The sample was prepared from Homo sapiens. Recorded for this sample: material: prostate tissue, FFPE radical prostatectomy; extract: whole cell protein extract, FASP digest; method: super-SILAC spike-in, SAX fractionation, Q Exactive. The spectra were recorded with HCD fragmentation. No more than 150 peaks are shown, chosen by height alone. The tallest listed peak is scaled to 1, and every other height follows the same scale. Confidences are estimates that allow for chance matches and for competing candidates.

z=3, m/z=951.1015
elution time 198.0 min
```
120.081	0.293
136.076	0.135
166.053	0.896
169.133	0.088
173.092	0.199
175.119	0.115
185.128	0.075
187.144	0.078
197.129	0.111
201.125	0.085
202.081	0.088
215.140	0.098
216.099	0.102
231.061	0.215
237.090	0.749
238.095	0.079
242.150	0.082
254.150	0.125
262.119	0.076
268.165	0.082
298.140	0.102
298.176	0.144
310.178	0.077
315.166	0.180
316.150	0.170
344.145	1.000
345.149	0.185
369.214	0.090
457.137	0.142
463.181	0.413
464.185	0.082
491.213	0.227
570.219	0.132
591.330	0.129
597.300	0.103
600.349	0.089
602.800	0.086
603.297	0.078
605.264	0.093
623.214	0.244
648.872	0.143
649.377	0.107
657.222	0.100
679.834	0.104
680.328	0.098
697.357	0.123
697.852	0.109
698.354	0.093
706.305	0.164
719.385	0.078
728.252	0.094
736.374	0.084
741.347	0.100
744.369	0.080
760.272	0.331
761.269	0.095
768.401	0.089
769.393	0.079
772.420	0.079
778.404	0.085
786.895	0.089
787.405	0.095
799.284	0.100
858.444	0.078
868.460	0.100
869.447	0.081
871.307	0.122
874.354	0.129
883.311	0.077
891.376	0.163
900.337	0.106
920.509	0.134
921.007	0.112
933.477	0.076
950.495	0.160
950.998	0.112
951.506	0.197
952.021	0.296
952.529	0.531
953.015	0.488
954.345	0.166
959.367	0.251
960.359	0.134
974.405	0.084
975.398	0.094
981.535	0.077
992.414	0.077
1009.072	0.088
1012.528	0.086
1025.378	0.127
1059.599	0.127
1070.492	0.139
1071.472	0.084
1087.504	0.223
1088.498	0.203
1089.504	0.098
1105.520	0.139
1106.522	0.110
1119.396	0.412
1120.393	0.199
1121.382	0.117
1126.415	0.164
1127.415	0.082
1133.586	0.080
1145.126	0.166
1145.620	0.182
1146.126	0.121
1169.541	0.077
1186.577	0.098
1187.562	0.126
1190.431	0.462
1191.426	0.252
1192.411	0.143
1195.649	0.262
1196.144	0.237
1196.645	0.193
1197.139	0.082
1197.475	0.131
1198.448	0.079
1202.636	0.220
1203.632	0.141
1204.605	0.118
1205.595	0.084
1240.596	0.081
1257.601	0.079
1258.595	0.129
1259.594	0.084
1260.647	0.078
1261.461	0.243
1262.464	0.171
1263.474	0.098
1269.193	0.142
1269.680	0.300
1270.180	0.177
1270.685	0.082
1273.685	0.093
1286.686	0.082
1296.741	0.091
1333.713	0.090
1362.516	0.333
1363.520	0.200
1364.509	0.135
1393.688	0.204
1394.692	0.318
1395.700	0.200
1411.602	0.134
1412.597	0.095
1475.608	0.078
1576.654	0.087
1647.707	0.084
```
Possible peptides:
  DDLFNTNATIVATLTAAC(+57.02)AQHC(+57.02)PEAM(+15.99) (confidence 99%)
PTMs: carbamidomethylation on C18, carbamidomethylation on C22 and oxidation on M26 | Calculated monoisotopic mass: 2850.2623 Da | Intensity explained: 48% | Species: Homo sapiens | Measured neutral mass: 2850.283 Da | Stretches of unproven order: N7-A8, A19-Q20, P23-E24
Assigned peaks:
mz,ion
166.053,y1
237.090,y2
463.181,y4
623.214,y5
760.272,y6
959.367,y8
1119.396,y9
1190.431,y10
1261.461,y11
1362.516,y12
1475.608,y13
1576.654,y14
1647.707,y15
231.061,b2
344.145,b3
491.213,b4
605.264,b5
706.305,b6
891.376,b8
992.414,b9
1105.520,b10
1204.605,b11
173.092,y2-CH4SO
871.307,y7-NH3
1197.475,y11-CH4SO
1411.602,y13-CH4SO
874.354,b8-NH3
974.405,b9-H2O
975.398,b9-NH3
1087.504,b10-H2O
1186.577,b11-H2O
1187.562,b11-NH3
1257.601,b12-H2O
1258.595,b12-NH3
316.150,a3
187.144,int(TI-CO)
197.129,int(TI-H2O)
215.140,int(TI)
216.099,int(NT)
262.119,int(FN)
298.140,int(PEA)
120.081,imm(F)
238.095,y2 13C
345.149,b3 13C
464.185,y4 13C
761.269,y6 13C
1088.498,b10-H2O 13C
1089.504,b10-H2O 13C2
1106.522,b10 13C
1120.393,y9 13C
1191.426,y10 13C
1259.594,b12-NH3 13C
1262.464,y11 13C
1263.474,y11 13C2
1363.520,y12 13C
1412.597,y13-CH4SO 13C